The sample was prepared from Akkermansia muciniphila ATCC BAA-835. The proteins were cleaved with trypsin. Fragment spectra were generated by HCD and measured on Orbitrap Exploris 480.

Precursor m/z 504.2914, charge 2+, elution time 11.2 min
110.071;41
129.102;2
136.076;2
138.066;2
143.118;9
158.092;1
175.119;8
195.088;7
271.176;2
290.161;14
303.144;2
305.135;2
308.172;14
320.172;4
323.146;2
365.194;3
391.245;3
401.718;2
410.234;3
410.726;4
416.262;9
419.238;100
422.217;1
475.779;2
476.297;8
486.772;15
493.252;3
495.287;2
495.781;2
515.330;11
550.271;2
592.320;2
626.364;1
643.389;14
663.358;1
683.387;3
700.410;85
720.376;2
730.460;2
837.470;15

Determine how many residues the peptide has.
The peptide is 10 residues long.

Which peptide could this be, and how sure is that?
GIHGQVGAIR
Estimated probability: 99%
Next best: nothing close

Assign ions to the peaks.
175.119: y1; 416.262: y4; 515.330: y5; 643.389: y6; 700.410: y7; 837.470: y8; 419.238: y8^2; 475.779: y9^2; 308.172: b3; 365.194: b4; 493.252: b5; 592.320: b6; 720.376: b8; 158.092: y1-17; 271.176: y2-17; 626.364: y6-17; 683.387: y7-17; 410.726: y8-17^2; 290.161: b3-18; 143.118: a2; 495.287: precursor-18^2; 495.781: precursor-17^2; 195.088: internal HG; 323.146: internal HGQ; 422.217: internal HGQV; 110.071: imm. H